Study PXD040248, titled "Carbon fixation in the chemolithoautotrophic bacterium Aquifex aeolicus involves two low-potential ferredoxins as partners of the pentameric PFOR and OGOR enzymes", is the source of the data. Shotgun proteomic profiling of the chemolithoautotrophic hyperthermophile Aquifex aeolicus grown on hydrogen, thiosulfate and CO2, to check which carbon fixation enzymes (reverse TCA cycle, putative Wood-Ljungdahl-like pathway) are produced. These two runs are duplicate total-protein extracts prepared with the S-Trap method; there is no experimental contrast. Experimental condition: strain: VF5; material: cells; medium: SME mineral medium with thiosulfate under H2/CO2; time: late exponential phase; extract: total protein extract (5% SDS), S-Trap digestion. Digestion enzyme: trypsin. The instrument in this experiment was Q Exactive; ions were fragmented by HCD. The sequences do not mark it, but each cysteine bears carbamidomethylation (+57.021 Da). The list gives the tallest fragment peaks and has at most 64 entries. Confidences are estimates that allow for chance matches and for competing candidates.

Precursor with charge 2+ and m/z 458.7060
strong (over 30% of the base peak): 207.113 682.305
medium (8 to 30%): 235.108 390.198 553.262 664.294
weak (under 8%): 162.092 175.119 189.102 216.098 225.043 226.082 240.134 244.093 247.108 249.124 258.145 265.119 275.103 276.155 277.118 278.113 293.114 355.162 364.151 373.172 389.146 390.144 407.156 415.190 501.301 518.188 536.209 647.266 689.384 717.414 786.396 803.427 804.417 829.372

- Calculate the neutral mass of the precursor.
  915.397 Da, calculated as (m/z − 1.00728) × 2.

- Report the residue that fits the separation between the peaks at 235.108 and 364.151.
  The gap comes to 129.043. The residue that fits is glutamate (E), residue mass 129.043.

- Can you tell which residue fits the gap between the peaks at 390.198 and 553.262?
  The peaks are 163.064 apart, matching tyrosine (Y) with residue mass 163.063.

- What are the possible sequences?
  SFEYNEK
ID confidence: secure

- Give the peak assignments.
    207.11 a2
  216.10 internal NE-28
  226.08 internal NE-18
  235.11 b2
  244.09 internal NE
  249.12 internal FE-28
  258.15 y2-18
  265.12 internal EY-28
  275.10 internal EY-18
  276.16 y2
  277.12 internal FE
  278.11 internal YN
  293.11 internal EY
  364.15 b3
  373.17 y3-17
  389.15 internal EYN-18
  390.20 y3
  407.16 internal EYN
  415.19 y6^2+
  553.26 y4
  664.29 y5-18
  682.31 y5
  829.37 y6